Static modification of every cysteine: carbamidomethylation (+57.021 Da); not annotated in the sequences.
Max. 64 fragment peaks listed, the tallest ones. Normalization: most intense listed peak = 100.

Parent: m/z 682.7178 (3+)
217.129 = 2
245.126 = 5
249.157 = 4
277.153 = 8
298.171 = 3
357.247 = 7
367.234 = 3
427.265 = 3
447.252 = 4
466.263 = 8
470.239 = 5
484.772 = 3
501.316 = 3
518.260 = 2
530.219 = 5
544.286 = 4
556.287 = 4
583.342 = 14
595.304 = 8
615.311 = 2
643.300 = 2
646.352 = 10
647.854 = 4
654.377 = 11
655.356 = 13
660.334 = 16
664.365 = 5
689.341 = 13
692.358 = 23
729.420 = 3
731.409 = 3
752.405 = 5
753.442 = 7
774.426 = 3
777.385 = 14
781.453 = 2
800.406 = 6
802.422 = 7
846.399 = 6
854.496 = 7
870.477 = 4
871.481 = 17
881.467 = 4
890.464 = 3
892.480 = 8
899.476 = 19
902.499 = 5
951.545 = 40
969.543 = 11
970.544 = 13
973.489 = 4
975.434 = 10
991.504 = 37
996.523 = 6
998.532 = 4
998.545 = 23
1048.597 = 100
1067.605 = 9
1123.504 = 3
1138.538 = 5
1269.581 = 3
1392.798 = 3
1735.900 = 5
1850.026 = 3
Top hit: VPICGKPFVPPTVAPEPIK
Chance of being right: 0.99
Modifications: only the fixed ones
Molecular formula: C97H156N22O24S
Precursor mass error: -3.3 ppm
Share of listed intensity explained: 52%
Backbone bonds with an ion: 12 of 18
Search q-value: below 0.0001
Source protein: Prothrombin (f2, A0A8C9Y2Z2)
Location: 198-216
Neutral mass: 2045.132 Da
Fragment ions:
| m/z | ion |
|---|---|
| 357.247 | y3 |
| 583.342 | y5 |
| 654.377 | y6 |
| 753.442 | y7 |
| 854.496 | y8 |
| 951.545 | y9 |
| 1048.597 | y10 |
| 1850.026 | y17 |
| 470.239 | b4 |
| 655.356 | b6 |
| 752.405 | b7 |
| 899.476 | b8 |
| 998.545 | b9 |
| 881.467 | b8-18 |
| 871.481 | a8 |
| 970.544 | a9 |
| 245.126 | PF internal |
| 466.263 | PPTVA internal |
| 556.287 | PICGK internal |
| 595.304 | PTVAPE internal |

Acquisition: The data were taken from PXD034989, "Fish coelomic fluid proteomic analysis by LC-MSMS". Digestion enzyme: trypsin. The mass spectrometer was timsTOF Pro.